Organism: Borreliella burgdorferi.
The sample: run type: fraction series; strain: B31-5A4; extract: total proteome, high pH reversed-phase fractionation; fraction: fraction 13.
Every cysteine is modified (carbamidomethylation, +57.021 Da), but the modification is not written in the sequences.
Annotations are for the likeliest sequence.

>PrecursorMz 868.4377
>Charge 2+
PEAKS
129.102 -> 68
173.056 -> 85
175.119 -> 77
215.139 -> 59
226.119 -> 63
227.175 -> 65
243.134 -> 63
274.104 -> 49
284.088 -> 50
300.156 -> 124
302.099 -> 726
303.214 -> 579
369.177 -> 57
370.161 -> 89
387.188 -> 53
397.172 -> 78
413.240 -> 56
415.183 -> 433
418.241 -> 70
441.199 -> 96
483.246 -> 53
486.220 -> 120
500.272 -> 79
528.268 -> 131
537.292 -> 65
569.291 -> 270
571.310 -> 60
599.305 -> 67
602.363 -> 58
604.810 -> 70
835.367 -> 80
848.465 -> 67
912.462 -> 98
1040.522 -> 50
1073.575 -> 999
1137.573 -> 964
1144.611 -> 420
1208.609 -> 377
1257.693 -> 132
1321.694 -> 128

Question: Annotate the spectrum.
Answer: 175.119 = y1 +R, 303.214 = y2 +K, 418.241 = y3 +D, 602.363 = y5 +AI, 912.462 = y7 +YM[Oxidation], 1040.522 = y8 +Q, 1137.573 = y9 +P, 569.291 = y9 2+, 1208.609 = y10 +A, 604.810 = y10 2+, 1321.694 = y11 +L, 173.056 = b2 +DG, 302.099 = b3 +E, 415.183 = b4 +L, 528.268 = b5 +L, 599.305 = b6 +A, 848.465 = y7-CH4SO, 1073.575 = y9-CH4SO, 537.292 = y9-CH4SO 2+, 1144.611 = y10-CH4SO, 1257.693 = y11-CH4SO, 284.088 = b3-H2O, 397.172 = b4-H2O, 274.104 = a3, 387.188 = a4, 500.272 = a5, 571.310 = a6, 215.139 = int. EL-CO, 226.119 = int. PQ, 227.175 = int. LL, 243.134 = int. EL, 300.156 = int. GEL, 413.240 = int. GELL

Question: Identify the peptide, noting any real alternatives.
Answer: {"DGELLAPQYM[Oxidation]AIDKR": "confident"}

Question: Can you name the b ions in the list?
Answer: b2, b3, b4, b5 and b6.

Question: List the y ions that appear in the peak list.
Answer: y1, y2, y3, y5, y7, y8, y9, y10 and y11.

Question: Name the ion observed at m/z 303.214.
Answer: At m/z 303.214: y2, corresponding to the last 2 residues (KR), charge 1+.

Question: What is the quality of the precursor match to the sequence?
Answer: m/z calculated: 868.4378. Resulting error: -0.1 ppm.